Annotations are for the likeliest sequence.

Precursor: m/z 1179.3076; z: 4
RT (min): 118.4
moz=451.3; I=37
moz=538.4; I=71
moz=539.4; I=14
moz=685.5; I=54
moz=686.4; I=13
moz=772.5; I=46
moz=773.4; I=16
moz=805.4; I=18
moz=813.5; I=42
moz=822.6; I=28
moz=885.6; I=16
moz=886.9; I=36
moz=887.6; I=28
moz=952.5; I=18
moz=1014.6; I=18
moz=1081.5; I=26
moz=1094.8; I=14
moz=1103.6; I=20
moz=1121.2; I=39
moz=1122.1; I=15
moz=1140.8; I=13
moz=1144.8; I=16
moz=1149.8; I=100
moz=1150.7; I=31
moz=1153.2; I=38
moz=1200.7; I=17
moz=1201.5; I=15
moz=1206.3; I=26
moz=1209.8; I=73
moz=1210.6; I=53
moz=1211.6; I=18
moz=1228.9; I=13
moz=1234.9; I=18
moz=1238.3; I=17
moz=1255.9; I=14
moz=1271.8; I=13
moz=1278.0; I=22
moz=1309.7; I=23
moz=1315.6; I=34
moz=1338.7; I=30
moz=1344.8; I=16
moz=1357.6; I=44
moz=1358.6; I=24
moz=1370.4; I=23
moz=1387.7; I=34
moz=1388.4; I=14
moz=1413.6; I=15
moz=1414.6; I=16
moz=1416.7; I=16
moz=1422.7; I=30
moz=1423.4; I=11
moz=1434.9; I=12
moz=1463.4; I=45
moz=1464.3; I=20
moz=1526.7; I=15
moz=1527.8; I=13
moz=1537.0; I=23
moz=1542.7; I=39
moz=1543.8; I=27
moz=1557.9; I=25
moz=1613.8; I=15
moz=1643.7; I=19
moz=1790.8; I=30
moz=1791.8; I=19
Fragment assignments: 451.3 y1 | 538.4 y2 | 539.4 y2 13C | 685.5 y3 | 686.4 y3 13C | 772.5 y4 | 773.4 y4 13C | 885.6 y5 | 1014.6 y6 | 1121.2 y16 2+ | 1149.8 y17 2+ | 1206.3 y18 2+ | 1255.9 y19 2+ | 1338.7 b9-H2O | 1370.4 y21 2+ | 1413.6 b10 | 1414.6 b10 13C | 1434.9 y22 2+ | 1463.4 y23 2+ | 1537.0 y24 2+
Match: [TMTpro]-AENGQFEEFGQTFGENDVIGC[Carbamidomethyl]FANFETEEVELSFSK[TMTpro]
Confidence: 0.90
PTMs: a TMTpro tag on the N-terminus, carbamidomethylation on C21 and a TMTpro tag on K36
Formula: C197[13C]14H307N45[15N]4O71S
Theoretical neutral mass: 4713.1990 Da
Organism: Homo sapiens
Measured neutral mass: 4713.201 Da
Order not shown by the fragments: A1-G10, Q11-T12, N16-D17, C21-V30

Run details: Species: Homo sapiens. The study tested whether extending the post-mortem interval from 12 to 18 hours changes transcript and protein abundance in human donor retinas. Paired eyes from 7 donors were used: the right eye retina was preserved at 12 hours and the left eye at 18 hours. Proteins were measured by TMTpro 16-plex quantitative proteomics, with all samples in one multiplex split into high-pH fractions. Proteolysis was carried out with trypsin. Precursors were fragmented using CID; instrument: Orbitrap Eclipse. Fragment masses are of low resolution, good to about 0.5 m/z.